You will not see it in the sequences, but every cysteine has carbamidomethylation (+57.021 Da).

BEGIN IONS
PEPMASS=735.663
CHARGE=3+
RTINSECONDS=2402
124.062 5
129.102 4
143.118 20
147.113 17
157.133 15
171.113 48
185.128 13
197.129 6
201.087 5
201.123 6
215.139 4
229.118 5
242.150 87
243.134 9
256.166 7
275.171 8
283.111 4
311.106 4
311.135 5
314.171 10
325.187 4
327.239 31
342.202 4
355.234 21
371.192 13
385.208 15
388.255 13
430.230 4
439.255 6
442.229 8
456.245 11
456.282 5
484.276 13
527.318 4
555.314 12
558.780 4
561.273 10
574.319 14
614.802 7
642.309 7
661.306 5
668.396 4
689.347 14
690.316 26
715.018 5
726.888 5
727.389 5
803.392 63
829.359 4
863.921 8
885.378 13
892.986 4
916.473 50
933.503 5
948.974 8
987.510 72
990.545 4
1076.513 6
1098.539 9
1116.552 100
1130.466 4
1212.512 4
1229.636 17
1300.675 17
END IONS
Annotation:
561.273  y5
690.316  y6 +E
803.392  y7 +I
916.473  y8 +L
1076.513  y9 +C
201.087  b2 +(ac)-AS
885.378  b8
Suggested sequence: (ac)-ASEIHM(ox)TGPM(ox)CLIENTNGR (confidence 90%)
Mods: acetylation on the N-terminus, oxidation on M6 and oxidation on M10
Molecular formula: C88H145N27O33S3
Monoisotopic mass: 2203.9660 Da
Share of listed intensity explained: 18%
Cleavages seen: 7 of 18
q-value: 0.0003
Protein: Guanylate-binding protein 1 (GBP1, P32455)
Position in protein: 2-20
Taxon: Homo sapiens
Residues the ladder does not order: A1-S2, E3-G8, P9-M10, N15-R19

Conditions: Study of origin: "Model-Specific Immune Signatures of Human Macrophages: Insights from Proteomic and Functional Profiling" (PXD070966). Taxon: Homo sapiens. Cells lysed in RIPA buffer with protease and phosphatase inhibitors; 25 µg protein digested with the iST kit (trypsin, 2 h) on a PreON robot; label-free LC-MS/MS on an Orbitrap Exploris 480. Digested with trypsin. How were the spectra acquired? On Orbitrap Exploris 480, using HCD.